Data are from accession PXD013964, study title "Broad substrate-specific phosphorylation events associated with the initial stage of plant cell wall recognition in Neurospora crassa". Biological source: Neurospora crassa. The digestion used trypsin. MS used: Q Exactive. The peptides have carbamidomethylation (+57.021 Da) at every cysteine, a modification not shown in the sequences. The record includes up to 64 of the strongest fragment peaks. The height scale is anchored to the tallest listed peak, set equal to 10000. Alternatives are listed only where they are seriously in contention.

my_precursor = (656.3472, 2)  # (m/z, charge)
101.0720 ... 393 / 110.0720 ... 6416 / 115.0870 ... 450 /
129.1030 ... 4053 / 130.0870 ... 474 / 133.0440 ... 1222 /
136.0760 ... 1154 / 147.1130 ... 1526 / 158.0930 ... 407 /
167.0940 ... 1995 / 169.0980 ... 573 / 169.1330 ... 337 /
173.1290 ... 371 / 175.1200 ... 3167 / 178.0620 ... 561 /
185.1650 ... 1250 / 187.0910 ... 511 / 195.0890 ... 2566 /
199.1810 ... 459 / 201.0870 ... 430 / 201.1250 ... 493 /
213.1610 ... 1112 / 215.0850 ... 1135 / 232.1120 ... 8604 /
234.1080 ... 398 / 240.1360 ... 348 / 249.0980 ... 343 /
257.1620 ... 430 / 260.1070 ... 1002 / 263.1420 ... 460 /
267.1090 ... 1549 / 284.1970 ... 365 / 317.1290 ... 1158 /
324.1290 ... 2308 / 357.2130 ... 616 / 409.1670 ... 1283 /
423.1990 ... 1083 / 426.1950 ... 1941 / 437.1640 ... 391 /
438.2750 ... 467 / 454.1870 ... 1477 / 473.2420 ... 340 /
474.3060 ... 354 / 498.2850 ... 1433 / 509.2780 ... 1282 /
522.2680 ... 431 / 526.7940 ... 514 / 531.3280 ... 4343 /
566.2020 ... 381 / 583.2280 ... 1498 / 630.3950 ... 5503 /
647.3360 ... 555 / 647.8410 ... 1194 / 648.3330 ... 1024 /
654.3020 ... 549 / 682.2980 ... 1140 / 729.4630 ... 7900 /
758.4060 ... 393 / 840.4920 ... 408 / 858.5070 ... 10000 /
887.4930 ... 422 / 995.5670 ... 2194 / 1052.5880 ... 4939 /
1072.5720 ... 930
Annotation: 175.1200 = y1 | 474.3060 = y4 | 531.3280 = y5 | 630.3950 = y6 | 729.4630 = y7 | 858.5070 = y8 | 995.5670 = y9 | 498.2850 = y9²⁺ | 1052.5880 = y10 | 526.7940 = y10²⁺ | 260.1070 = b2 | 317.1290 = b3 | 454.1870 = b4 | 583.2280 = b5 | 682.2980 = b6 | 158.0930 = y1-NH3 | 257.1620 = y2-NH3 | 840.4920 = y8-H2O | 133.0440 = a1 | 232.1120 = a2 | 426.1950 = a4 | 654.3020 = a6 | 647.3360 = p-H2O²⁺ | 647.8410 = p-NH3²⁺ | 167.0940 = int. GH-CO | 173.1290 = int. TV-CO | 195.0890 = int. GH | 201.1250 = int. TV | 249.0980 = int. HE-H2O | 267.1090 = int. HE | 324.1290 = int. GHE | 357.2130 = int. VVGT | 423.1990 = int. VGHE | 110.0720 = imm H
Putative peptide: CVGHEVVGTVVR 0.99
Share of listed intensity explained: 77%; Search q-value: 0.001; From protein: alcohol dehydrogenase (NADP(+)) (NCU08402, Q7SC51); Taxon: Neurospora crassa; Measured neutral mass: 1310.680 Da; Specificity: one end was not made by the enzyme